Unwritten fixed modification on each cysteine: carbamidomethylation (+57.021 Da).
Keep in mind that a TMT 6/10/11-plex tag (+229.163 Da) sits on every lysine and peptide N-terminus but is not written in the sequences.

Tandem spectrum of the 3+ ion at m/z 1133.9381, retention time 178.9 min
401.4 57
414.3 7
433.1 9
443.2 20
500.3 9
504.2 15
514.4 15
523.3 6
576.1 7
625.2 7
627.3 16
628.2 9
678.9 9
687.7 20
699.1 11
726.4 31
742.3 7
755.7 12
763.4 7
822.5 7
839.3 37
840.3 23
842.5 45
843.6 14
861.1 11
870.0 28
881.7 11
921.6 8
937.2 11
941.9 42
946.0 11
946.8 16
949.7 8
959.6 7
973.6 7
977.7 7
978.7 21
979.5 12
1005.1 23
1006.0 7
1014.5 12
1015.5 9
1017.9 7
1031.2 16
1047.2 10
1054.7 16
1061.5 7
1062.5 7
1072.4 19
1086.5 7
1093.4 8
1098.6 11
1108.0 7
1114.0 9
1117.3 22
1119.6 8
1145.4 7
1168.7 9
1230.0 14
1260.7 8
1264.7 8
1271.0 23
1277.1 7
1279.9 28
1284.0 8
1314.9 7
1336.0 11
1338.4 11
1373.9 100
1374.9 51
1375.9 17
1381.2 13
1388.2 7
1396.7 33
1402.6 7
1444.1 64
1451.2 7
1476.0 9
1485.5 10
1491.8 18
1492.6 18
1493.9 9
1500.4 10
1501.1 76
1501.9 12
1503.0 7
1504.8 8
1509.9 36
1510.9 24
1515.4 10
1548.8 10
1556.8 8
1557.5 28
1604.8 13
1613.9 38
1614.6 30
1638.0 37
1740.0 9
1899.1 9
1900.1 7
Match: NVGPEISQNDLLQTCQPFGMVSQLILLR [almost certain]
Elemental formula: C146[13C]4H248N39[15N]O45S2
Calculated mass: 3398.7893 Da
Explained intensity: 53%
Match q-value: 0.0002
From protein: Polypyrimidine tract-binding protein 3 (PAPYR_406, A0ABQ8UZY9)
Species: Paratrimastix pyriformis
Order not shown by the fragments: N1-V2, S7-N9, D10-L11, P17-M20, L27-R28
Fragment matches:
mz,ion
401.4,y(3)
443.2,b(2)
500.3,b(3)
514.4,y(4)
627.3,y(5)
687.7,y(12)^2+
726.4,b(5)
755.7,y(6)
839.3,b(6)
840.3,b(6) isotope
842.5,y(7)
843.6,y(7) isotope
861.1,b(14)-18^2+
870.0,b(14)^2+
937.2,y(16)-18^2+
941.9,y(8)
946.0,y(16)^2+
1005.1,b(16)-18^2+
1014.5,b(16)^2+
1054.7,b(8) or y(9)-18
1168.7,b(9)
1279.9,b(21)^2+
1373.9,y(12)
1374.9,y(12) isotope
1396.7,b(11)
1402.6,y(24)^2+
1444.1,b(24)^2+
1451.2,y(25)^2+
1500.4,b(25)^2+
1509.9,b(12)
1510.9,b(12) isotope
1556.8,b(26)^2+
1638.0,b(13)
1899.1,b(15)
1900.1,b(15) isotope

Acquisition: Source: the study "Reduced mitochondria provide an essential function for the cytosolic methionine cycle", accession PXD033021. Origin (species): Paratrimastix pyriformis. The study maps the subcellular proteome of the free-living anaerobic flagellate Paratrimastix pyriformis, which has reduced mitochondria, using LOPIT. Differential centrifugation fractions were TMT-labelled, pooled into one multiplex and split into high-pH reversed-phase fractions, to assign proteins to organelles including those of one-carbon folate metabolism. Sample conditions: material: cells; tmt channels: differential centrifugation subcellular fractions (LOPIT). Proteolysis was carried out with trypsin. Instrument: Orbitrap Fusion (fragmentation by CID). Fragment m/z values are accurate only to about 0.5.